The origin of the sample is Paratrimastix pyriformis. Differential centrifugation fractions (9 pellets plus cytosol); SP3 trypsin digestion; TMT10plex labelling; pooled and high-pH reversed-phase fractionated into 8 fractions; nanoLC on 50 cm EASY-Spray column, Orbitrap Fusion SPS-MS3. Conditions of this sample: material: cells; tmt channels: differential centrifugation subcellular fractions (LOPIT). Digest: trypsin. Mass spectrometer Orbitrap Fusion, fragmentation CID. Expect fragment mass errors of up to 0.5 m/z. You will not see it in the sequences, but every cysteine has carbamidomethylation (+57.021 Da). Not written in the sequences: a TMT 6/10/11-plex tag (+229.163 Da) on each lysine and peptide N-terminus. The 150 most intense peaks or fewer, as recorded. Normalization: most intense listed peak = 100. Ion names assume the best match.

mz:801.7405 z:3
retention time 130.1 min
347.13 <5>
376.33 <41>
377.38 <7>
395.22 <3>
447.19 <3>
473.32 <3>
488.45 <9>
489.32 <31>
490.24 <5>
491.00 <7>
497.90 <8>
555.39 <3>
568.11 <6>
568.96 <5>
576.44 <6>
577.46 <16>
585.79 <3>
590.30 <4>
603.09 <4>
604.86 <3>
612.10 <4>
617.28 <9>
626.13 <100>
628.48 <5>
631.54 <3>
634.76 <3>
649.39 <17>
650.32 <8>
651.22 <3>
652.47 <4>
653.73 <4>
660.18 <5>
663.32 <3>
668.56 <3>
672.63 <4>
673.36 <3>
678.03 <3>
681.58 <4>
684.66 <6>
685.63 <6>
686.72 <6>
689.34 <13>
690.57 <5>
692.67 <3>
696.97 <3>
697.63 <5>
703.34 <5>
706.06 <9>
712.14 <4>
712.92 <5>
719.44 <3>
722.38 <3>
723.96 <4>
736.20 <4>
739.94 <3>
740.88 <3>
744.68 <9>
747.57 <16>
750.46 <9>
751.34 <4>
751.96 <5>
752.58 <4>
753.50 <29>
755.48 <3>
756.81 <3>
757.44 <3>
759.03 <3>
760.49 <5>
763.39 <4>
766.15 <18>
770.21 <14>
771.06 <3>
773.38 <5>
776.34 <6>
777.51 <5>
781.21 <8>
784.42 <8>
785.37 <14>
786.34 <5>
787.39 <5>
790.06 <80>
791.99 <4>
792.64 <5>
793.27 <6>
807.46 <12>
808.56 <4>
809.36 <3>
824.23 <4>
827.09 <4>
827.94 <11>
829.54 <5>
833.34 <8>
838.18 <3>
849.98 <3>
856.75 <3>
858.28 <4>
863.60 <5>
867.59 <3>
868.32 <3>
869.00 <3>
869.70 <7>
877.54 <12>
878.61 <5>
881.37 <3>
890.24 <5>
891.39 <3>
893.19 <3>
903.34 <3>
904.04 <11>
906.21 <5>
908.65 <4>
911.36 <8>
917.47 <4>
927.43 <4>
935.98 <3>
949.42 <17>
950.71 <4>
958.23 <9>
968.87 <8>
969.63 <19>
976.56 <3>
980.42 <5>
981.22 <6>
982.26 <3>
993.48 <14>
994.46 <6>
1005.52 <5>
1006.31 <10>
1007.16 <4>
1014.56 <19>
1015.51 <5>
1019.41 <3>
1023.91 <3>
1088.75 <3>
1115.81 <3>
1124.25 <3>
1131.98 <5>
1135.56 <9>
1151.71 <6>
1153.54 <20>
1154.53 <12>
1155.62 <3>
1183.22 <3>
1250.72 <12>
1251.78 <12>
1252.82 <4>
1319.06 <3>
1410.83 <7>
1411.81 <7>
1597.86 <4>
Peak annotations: 376.33 (y1), 377.38 (y1 iso1), 489.32 (y2), 490.24 (y2 iso1), 577.46 (y7(2+)), 590.30 (b3), 626.13 (b10(2+)), 649.39 (y3), 650.32 (y3 iso1), 689.34 (b4), 706.06 (b11(2+)), 750.46 (y4), 751.34 (y4 iso1), 776.34 (b5), 790.06 (b12-18(2+)), 807.46 (y5), 808.56 (y5 iso1), 833.34 (b6), 949.42 (b15-18(2+) or b15-17(2+)), 958.23 (b15(2+)), 980.42 (b7), 993.48 (y6), 994.46 (y6 iso1), 1014.56 (b16(2+)), 1135.56 (y7-18), 1153.54 (y7), 1154.53 (y7 iso1), 1250.72 (b10)
First choice: TVCVSGFGNVCWGTCLK [99%]
Chemical formula: C99[13C]8H169N25[15N]2O29S3
Monoisotopic mass: 2402.1951 Da
Mass error: +1.9 ppm
Intensity explained: 43%
Bond coverage: 12 of 16
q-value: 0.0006
Neutral mass: 2402.200 Da
Order not shown by the fragments: T1-C3, G8-V10